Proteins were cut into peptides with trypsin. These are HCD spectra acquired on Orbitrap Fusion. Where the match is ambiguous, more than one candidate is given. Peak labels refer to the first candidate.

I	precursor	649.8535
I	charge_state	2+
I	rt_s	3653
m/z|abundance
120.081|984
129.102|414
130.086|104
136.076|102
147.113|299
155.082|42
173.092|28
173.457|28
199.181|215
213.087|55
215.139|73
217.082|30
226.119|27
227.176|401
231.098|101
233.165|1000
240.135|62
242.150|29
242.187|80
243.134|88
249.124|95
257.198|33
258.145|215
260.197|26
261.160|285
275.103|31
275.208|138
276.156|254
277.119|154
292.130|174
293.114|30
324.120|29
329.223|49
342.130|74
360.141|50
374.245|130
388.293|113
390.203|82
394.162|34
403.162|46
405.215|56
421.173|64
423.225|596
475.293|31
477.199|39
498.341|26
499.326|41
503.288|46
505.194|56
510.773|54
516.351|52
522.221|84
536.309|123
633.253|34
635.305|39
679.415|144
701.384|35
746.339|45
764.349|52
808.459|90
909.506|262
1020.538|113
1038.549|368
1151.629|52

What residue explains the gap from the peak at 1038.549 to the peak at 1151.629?
The gap amounts to 113.080; the matching residue is leucine or isoleucine (L/I) at residue mass 113.084.

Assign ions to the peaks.
| m/z | ion |
|---|---|
| 147.113 | y_1 +K |
| 275.208 | y_2 +K |
| 388.293 | y_3 +L |
| 516.351 | y_4 +Q |
| 679.415 | y_5 +Y |
| 808.459 | y_6 +E |
| 909.506 | y_7 +T |
| 1038.549 | y_8 +E |
| 1151.629 | y_9 +L |
| 261.160 | b_2 +FL |
| 390.203 | b_3 +E |
| 129.102 | y_1-H2O |
| 130.086 | y_1-NH3 |
| 257.198 | y_2-H2O |
| 498.341 | y_4-H2O |
| 499.326 | y_4-NH3 |
| 1020.538 | y_8-H2O |
| 510.773 | y_8-H2O^2 |
| 233.165 | a_2 |
| 213.087 | int ET-H2O |
| 215.139 | int LE-CO |
| 231.098 | int ET |
| 242.150 | int QL |
| 242.187 | int LK |
| 243.134 | int LE |
| 275.103 | int EY-H2O |
| 292.130 | int YQ |
| 293.114 | int EY |
| 342.130 | int ETE-H2O |
| 360.141 | int ETE |
| 394.162 | int TEY |
| 403.162 | int EYQ-H2O |
| 405.215 | int YQL |
| 421.173 | int EYQ |
| 522.221 | int TEYQ |
| 120.081 | F immonium |
| 136.076 | Y immonium |

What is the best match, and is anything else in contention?
FLETEYQLKK [0.99]

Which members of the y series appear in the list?
y1, y2, y3, y4, y5, y6, y7, y8 and y9.